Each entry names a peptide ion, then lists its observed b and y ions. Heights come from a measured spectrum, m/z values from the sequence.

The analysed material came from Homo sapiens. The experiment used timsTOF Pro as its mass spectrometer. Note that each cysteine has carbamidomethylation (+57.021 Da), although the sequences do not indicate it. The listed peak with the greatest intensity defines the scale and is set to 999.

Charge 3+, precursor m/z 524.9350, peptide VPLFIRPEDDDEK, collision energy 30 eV
276.155 999 y2
310.213 518 b3
391.182 245 y3
502.220 599 y8++
506.209 291 y4
534.298 427 b9++
558.762 808 y9++
621.236 590 y5
632.296 736 y10++
649.325 354 b11++
688.838 854 y11++
737.365 736 y12++
750.279 381 y6
847.332 245 y7
1376.669 436 y11

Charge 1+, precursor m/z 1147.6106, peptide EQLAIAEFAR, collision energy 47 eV
393.224 999 y3
442.230 522 b4
522.267 272 y4
777.425 250 y7
890.509 500 y8

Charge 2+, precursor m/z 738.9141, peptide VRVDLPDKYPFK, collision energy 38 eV
256.177 153 b2
294.181 238 y2
355.245 193 b3
391.234 999 y3
470.272 539 b4
554.297 261 y4
583.356 505 b5
680.409 307 b6
682.392 261 y5
795.436 290 b7
797.419 216 y6
894.472 301 y7
923.531 318 b8
1007.556 358 y8
1086.594 233 b9

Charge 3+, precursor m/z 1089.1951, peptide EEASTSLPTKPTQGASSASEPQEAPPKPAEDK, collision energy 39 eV
262.140 842 y2
559.272 956 y5
653.836 685 y12++
718.325 371 b7
797.391 400 y15++
881.473 157 y8
980.461 514 b20++
1081.552 999 y10
1093.016 471 b22++
1157.538 942 b23++
1193.056 357 b24++
1242.621 371 b12
1274.630 842 y25++
1560.236 828 b31++

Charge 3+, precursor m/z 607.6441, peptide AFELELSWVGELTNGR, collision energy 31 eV
219.113 127 b2
346.183 219 y3
348.155 302 b3
447.231 526 y4
461.239 200 b4
560.315 341 y5
590.282 171 b5
689.358 219 y6
703.366 122 b6
746.379 999 y7
790.398 273 b7
845.448 195 y8
1031.527 229 y9
1118.559 49 y10

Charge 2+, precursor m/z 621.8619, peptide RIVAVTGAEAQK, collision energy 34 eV
270.192 68 b2
275.171 354 y2
346.208 200 y3
369.261 250 b3
440.298 192 b4
475.251 124 y4
539.366 491 b5
546.288 126 y5
603.310 397 y6
640.414 288 b6
697.436 554 b7
704.357 299 y7
768.473 999 b8
803.426 170 y8
874.463 139 y9
897.515 817 b9
968.552 225 b10
973.531 116 y10
1086.615 61 y11
1096.611 311 b11

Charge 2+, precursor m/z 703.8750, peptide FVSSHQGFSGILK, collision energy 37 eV
247.144 103 b2
260.197 525 y2
334.176 855 b3
421.208 216 b4
517.334 350 y5
558.267 525 b5
686.326 402 b6
721.424 999 y7
743.347 391 b7
849.483 598 y8
890.416 258 b8
977.448 113 b9
986.542 402 y9
1034.469 288 b10
1147.553 484 b11
1160.606 422 y11
1260.637 752 b12

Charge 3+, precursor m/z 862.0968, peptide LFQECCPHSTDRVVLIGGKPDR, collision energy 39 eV
261.160 518 b2
389.218 879 b3
572.315 120 y5
629.337 397 y6
713.412 626 y13++
756.928 650 y14++
838.322 518 b6
855.505 518 y8
865.393 578 b14++
873.984 999 y16++
921.935 289 b15++
953.999 481 y17++
978.477 782 b16++
1034.015 144 y18++
1072.434 518 b8
1098.536 710 y19++
1099.546 132 b19++
1148.072 457 b20++
1162.565 241 y20++
1205.586 626 b21++

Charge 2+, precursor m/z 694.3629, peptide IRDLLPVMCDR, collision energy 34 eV
270.192 573 b2
290.146 691 y2
385.219 940 b3
450.177 999 y3
498.303 691 b4
581.217 720 y4
611.388 323 b5
680.285 529 y5
708.440 397 b6
777.338 543 y6
807.509 500 b7
890.422 470 y7
938.549 676 b8
1003.506 676 y8
1098.580 720 b9
1118.533 573 y9
1213.607 764 b10

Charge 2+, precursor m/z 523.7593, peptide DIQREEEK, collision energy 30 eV
229.118 185 b2
276.155 588 y2
405.198 806 y3
513.278 680 b4
534.241 84 y4
642.321 638 b5
690.342 353 y5
771.363 999 b6
818.400 512 y6
900.406 378 b7

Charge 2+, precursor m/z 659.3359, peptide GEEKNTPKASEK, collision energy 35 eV
276.155 721 y2
444.209 493 b4
558.252 670 b5
659.299 392 b6
659.372 379 y6
760.420 139 y7
874.463 784 y8
884.447 594 b8
1042.516 329 b10
1171.559 999 b11

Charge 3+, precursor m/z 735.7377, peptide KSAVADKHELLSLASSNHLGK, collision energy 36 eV
317.218 873 y3
386.240 448 b4
407.214 653 y8++
419.233 338 b8++
454.277 283 y4
483.754 543 b9++
540.296 425 b10++
568.320 236 y5
572.304 338 b6
596.838 574 b11++
620.356 409 y12++
640.354 999 b12++
655.352 787 y6
696.896 268 b13++
700.399 976 b7
732.414 535 b14++
742.384 629 y7
753.407 393 y14++
813.421 928 y8
817.455 440 y15++
819.446 307 b16++
874.968 488 y16++
876.468 299 b17++
910.487 417 y17++
926.505 598 y9
944.997 433 b18++
966.500 409 b9
995.539 260 y19++
1001.539 566 b19++
1013.537 354 y10
1030.050 220 b20++
1039.055 322 y20++
1079.584 480 b10
1126.621 79 y11
1239.706 275 y12
1392.785 94 b13

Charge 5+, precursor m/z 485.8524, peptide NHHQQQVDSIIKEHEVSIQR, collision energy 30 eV
252.109 313 b2
303.178 150 y2
323.146 555 b5++
387.176 444 b6++
389.168 372 b3
434.735 444 y7++
494.223 176 b8++
503.294 999 y4
517.227 72 b4
602.362 307 y5
619.846 333 y10++
645.285 522 b5
731.405 157 y6
773.344 150 b6
777.418 536 y13++
868.464 255 y7
997.506 235 y8